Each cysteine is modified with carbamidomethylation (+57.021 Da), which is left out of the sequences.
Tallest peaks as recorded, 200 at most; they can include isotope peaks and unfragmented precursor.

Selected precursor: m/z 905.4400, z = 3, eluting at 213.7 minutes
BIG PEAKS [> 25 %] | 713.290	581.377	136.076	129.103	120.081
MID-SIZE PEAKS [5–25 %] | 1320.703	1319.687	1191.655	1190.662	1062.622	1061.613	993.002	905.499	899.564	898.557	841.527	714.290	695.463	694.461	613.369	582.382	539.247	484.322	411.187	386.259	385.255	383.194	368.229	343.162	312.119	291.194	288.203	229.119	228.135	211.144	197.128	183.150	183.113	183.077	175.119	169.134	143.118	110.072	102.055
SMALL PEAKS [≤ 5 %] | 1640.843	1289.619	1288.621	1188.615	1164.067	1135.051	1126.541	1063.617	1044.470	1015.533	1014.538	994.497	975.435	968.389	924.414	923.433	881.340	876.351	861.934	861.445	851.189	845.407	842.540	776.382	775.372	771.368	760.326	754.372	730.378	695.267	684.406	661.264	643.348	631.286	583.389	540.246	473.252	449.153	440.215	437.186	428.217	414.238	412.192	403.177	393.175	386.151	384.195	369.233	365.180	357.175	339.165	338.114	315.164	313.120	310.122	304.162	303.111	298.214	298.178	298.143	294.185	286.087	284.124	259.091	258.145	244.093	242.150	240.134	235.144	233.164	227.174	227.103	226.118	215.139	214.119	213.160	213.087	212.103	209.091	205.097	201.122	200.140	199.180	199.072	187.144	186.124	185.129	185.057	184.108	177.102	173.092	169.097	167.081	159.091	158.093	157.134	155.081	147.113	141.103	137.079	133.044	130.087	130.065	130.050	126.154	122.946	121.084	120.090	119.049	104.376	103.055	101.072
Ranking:
  [Carbamyl]-QAEVQMYVCN[Deamidated]KEEYGFLPVPLR, 95%
Modifications: carbamylation on the N-terminus and deamidation on N10 | Explained intensity: 61% | Order not fixed by the main ion series: Q1-M6, Y7-V8, C9-K11
Fragment assignments: 175.119 (y(1)), 288.203 (y(2)), 385.255 (y(3)), 484.322 (y(4)), 581.377 (y(5)), 291.194 (y(5) 2+), 694.461 (y(6)), 841.527 (y(7)), 898.557 (y(8)), 1061.613 (y(9)), 1190.662 (y(10)), 1319.687 (y(11)), 861.934 (y(14) 2+), 993.002 (y(16) 2+), 158.093 (y(1)-NH3), 368.229 (y(3)-NH3), 713.290 (b(6)-NH3), 876.351 (b(7)-NH3), 975.435 (b(8)-NH3), 169.134 (internal-PV-CO), 177.102 (internal-GF-CO), 183.150 (internal-LP-CO), 197.128 (internal-PV), 200.140 (internal-VQ-CO), 201.122 (internal-EV-CO), 205.097 (internal-GF), 211.144 (internal-LP), 228.135 (internal-VQ), 229.119 (internal-EV), 240.134 (internal-KE-H2O), 258.145 (internal-KE), 259.091 (internal-EE), 339.165 (internal-EVQ-H2O), 357.175 (internal-EVQ), 428.217 (internal-AEVQ), 101.072 (immonium Q), 102.055 (immonium E), 120.081 (immonium F), 133.044 (immonium C(cam)), 136.076 (immonium Y), 121.084 (immonium F isotope), 137.079 (immonium Y isotope), 369.233 (y(3)-NH3 isotope), 386.259 (y(3) isotope), 582.382 (y(5) isotope), 583.389 (y(5) 2nd isotope), 695.463 (y(6) isotope), 714.290 (b(6)-NH3 isotope), 899.564 (y(8) isotope), 1062.622 (y(9) isotope), 1063.617 (y(9) 2nd isotope)

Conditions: Sample source (organism): Homo sapiens. The sample: strain: HUVEC (primary human umbilical vein endothelial cells); material: endothelial cells; treatment: interleukin 1-beta; extract: nuclear protein fraction; method: label-free DDA, Q Exactive. Enzymatic digestion was performed using trypsin. Precursor fragmentation: HCD.